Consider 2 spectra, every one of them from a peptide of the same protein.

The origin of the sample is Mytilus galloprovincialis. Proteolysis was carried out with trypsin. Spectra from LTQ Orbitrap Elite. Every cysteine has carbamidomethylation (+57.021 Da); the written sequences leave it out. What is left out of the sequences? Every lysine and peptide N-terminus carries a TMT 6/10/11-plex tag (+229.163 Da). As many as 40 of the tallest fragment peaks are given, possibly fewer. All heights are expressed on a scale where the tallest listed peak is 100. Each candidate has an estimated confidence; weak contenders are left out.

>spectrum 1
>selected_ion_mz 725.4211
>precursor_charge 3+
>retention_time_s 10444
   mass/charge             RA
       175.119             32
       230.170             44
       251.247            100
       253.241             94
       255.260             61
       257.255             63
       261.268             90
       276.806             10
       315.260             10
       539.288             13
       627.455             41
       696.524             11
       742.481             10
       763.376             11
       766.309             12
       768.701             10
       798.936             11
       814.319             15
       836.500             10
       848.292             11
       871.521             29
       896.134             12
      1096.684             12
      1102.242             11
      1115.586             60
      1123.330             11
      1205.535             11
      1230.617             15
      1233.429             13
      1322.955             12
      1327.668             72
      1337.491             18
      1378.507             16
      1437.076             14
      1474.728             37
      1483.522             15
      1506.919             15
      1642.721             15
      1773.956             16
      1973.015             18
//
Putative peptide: LKFPDEDEDILLLR
Match confidence: 99%
Peak annotations:
- y1, 175.119
- y5, 627.455
- y6, 742.481
- y7, 871.521
- y9, 1115.586
- y10, 1230.617
- y11, 1327.668
- y12, 1474.728
- b11, 1773.956
- a1, 315.260
- whole tag, 230.170

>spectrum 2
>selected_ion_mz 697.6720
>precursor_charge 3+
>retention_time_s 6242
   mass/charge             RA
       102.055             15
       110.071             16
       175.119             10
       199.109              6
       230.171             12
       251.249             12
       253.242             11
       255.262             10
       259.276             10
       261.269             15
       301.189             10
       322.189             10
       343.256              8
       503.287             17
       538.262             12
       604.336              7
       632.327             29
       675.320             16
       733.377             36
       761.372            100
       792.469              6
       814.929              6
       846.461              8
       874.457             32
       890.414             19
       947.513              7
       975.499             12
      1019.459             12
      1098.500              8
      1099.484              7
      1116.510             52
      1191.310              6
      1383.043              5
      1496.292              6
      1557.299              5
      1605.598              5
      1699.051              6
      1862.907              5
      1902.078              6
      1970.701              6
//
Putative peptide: LCEELTPENTHSEFR
Match confidence: 99%
Peak annotations:
- y1, 175.119
- y2, 322.189
- y4, 538.262
- y5, 675.320
- y7, 890.414
- y8, 1019.459
- y9, 1116.510
- b1, 343.256
- b2, 503.287
- b3, 632.327
- b4, 761.372
- b5, 874.457
- b6, 975.499
- y9-H2O, 1098.500
- y9-NH3, 1099.484
- a3, 604.336
- a4, 733.377
- a5, 846.461
- a6, 947.513
- internal TP, 199.109
- immonium E, 102.055
- immonium H, 110.071
- whole tag, 230.171

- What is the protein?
  Dynein axonemal heavy chain 7 (MGAL_10B016039, A0A8B6FCI2).